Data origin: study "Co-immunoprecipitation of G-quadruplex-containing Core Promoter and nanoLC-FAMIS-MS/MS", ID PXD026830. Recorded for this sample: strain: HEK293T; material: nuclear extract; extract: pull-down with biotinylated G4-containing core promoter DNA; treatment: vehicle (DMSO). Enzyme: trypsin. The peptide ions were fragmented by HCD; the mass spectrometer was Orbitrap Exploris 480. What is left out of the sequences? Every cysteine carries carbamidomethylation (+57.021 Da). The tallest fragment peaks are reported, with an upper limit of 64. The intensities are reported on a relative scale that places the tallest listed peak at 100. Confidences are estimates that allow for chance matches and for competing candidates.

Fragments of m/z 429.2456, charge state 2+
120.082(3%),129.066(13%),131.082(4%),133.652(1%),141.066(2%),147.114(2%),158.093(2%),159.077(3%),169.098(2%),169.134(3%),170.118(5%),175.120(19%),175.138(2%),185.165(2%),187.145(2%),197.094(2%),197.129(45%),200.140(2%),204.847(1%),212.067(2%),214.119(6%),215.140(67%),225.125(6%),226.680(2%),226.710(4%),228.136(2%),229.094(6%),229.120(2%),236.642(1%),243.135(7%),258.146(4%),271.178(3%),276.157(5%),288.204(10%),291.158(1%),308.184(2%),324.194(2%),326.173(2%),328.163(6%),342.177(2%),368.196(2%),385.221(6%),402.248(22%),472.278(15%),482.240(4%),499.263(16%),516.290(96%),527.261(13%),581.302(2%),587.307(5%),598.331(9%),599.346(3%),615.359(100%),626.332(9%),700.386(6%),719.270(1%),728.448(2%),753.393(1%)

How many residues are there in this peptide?
A total of 7 residues.

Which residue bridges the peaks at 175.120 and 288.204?
Difference 113.084, in line with leucine or isoleucine (L/I) (residue mass 113.084).

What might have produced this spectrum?
EIVNNIR (0.99)

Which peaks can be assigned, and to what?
[(158.093, "y1-17"), (175.120, "y1"), (200.140, "int. NI-28"), (214.119, "int. VN"), (215.140, "a2"), (225.125, "b2-18"), (228.136, "int. NI"), (229.094, "int. NN"), (243.135, "b2"), (271.178, "y2-17"), (288.204, "y2"), (308.184, "y5(2+)"), (324.194, "b3-18"), (328.163, "int. VNN"), (342.177, "int. NNI"), (385.221, "y3-17"), (402.248, "y3"), (499.263, "y4-17"), (516.290, "y4"), (598.331, "y5-17"), (615.359, "y5"), (728.448, "y6")]

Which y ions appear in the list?
y1, y2, y3, y4, y5 and y6.

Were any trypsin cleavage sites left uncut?
There are none.

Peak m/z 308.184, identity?
m/z 308.184 is assigned as y5(2+), that is, the last 5 residues (VNNIR), charge 2+.